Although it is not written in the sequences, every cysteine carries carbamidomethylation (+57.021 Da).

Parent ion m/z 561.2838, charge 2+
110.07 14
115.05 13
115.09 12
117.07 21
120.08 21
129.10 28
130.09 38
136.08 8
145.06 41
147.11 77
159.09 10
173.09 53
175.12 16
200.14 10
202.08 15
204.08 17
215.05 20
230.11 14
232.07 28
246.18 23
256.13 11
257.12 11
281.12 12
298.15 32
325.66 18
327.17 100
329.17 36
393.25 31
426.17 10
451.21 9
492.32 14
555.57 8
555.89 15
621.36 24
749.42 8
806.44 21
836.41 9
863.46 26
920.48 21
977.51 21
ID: SGGGGGQEVFVK (0.99)
Mods: none
Formula: C48H76N14O17
Mass error: +1.6 ppm
Bonds covered: 10 of 11
Measured neutral mass: 1120.553 Da
Stretches of unproven order: S1-G2
Interpreted peaks: 115.05 internal GG | 117.07 a2 | 120.08 immonium F | 129.10 y1-H2O | 130.09 y1-NH3 | 145.06 b2 | 147.11 y1 | 202.08 b3 | 246.18 y2 | 393.25 y3 | 492.32 y4 | 621.36 y5 | 749.42 y6 | 806.44 y7 | 863.46 y8 | 920.48 y9 | 977.51 y10

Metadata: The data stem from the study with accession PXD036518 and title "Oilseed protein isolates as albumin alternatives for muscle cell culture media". The sample: organism: Brassica napus; material: rapeseed protein isolate; extract: alkaline extraction, acid precipitation, soluble at pH 7.2, ultrafiltration 3 kDa. Enzyme: trypsin. Acquisition: HCD on Orbitrap Exploris 480.